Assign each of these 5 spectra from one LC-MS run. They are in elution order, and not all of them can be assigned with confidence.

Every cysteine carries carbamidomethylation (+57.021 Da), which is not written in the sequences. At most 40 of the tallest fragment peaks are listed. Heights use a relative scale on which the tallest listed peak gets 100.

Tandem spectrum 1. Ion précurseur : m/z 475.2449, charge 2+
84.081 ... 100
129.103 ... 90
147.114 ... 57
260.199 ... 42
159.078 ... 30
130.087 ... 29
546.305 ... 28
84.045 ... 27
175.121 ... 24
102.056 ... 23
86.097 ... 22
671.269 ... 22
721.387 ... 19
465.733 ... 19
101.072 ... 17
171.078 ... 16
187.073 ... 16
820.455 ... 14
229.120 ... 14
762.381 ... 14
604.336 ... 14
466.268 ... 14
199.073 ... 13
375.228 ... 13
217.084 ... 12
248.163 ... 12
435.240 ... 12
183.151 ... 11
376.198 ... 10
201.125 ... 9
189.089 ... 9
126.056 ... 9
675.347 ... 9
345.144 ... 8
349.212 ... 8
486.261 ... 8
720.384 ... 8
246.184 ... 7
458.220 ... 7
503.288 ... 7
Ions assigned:
y1 +K 147.11
y2 +L 260.20
y3 +D 375.23
y4 +Q 503.29
y5 +T 604.34
b3 +QSE 345.14
y1-H2O 129.10
y1-NH3 130.09
y4-NH3 486.26
b2-NH3 199.07
b6-H2O 671.27
a1 101.07
p-H2O^2 465.73
immonium E-H2O 84.05
immonium K-NH3 84.08
immonium L/I 86.10
immonium E 102.06
First choice: QSETQDLK with an M+1 precursor [0.90]
Modifications: none
Chemical formula: C38H65N11O17
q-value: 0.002
Protein: Constitutive acid phosphatase (PHO3, P24031)
Location: 323-330

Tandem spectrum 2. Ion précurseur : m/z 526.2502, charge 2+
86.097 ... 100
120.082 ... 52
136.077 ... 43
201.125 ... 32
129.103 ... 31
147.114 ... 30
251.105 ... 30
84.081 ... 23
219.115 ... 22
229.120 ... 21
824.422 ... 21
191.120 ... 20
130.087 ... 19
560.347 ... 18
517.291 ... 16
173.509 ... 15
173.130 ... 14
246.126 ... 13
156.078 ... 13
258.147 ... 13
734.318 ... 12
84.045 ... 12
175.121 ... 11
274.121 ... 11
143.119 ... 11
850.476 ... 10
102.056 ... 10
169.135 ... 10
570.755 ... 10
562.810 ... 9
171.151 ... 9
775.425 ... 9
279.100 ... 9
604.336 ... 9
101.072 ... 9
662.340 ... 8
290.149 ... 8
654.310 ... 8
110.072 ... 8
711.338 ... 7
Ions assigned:
y1 +H 156.08
y6 734.32
b2 +FA 219.12
a2 191.12
immonium E-H2O 84.05
immonium E 102.06
immonium H 110.07
immonium F 120.08
immonium Y 136.08
First choice: FAVANYTEH [0.45]; else anything else [0.55]

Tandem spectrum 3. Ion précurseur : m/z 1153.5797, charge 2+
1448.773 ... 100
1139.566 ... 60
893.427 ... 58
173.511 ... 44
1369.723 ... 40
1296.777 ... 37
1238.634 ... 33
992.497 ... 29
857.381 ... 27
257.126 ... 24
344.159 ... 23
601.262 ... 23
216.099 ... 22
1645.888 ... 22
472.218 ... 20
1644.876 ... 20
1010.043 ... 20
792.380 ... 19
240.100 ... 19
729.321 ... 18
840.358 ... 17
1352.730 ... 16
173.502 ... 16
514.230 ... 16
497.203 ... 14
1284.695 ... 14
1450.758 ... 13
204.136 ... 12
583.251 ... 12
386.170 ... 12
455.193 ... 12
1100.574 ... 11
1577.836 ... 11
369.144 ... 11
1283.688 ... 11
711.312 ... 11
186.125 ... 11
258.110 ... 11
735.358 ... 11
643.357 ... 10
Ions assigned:
y2 +GK 204.14
y7 735.36
y8 +G 792.38
y9 +T 893.43
y10 +V 992.50
y11 +F 1139.57
y12 +V 1238.63
y14 +PI 1448.77
b2 +SQ 216.10
b3 +Q 344.16
b4 +Q 472.22
b5 +E 601.26
b6 +Q 729.32
b7 +Q 857.38
y2-H2O 186.13
b4-NH3 455.19
b5-H2O 583.25
b6-H2O 711.31
b7-NH3 840.36
internal QE-H2O 240.10
internal QQ 257.13
internal QE 258.11
internal QQE 386.17
internal QQQE 514.23
First choice: SQQQEQQPIVFVTGTDTDVGK with an M+1 precursor [0.99]
Modifications: none
Chemical formula: C98H157N27O37
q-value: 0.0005
Protein: Dethiobiotin synthetase (BIO4, P53630)
Location: 5-25

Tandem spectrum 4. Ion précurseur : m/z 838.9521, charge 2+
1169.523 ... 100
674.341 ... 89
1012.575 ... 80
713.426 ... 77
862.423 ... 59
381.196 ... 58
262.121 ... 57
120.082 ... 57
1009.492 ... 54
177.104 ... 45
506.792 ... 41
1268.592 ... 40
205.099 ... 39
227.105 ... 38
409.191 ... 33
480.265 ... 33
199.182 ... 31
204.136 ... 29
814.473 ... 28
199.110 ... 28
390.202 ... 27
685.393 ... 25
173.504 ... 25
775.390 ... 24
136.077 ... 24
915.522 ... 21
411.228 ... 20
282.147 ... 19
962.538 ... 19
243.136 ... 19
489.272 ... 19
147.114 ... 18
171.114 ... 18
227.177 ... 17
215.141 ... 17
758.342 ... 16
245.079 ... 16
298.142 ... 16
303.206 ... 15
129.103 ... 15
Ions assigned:
y1 +K 147.11
y4 +N[Deamidated]GA 390.20
y5 +V 489.27
y9 962.54
b2 +LE 243.14
y1-H2O 129.10
a2 215.14
immonium F 120.08
First choice: LESNASLFLNVVN[Deamidated]GAK [0.60]; else anything else [0.40]

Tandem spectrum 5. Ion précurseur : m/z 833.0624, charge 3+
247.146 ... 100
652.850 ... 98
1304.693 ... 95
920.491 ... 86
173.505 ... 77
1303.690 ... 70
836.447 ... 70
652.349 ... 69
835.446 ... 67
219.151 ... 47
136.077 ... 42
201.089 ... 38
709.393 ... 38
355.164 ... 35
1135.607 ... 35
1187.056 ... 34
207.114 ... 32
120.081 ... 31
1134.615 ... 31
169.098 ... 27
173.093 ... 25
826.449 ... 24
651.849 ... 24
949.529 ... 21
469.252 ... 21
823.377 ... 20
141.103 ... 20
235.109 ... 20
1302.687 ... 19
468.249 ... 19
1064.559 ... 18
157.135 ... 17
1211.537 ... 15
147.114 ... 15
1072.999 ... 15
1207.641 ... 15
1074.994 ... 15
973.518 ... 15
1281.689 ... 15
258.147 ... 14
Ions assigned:
y1 +K 147.11
y7 823.38
y11 1211.54
y19^2 1074.99
b2 +AY 235.11
a2 207.11
immonium F 120.08
immonium Y 136.08
First choice: AYINTNHPNFLSATEAMDDIMK with an M+1 precursor [0.60]; else anything else [0.40]

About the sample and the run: Sample species: Saccharomyces cerevisiae. Recorded for this sample: method: nano C18 LC, Orbitrap Fusion DDA, label-free. Enzyme used for proteolysis: trypsin. Acquired with HCD fragmentation.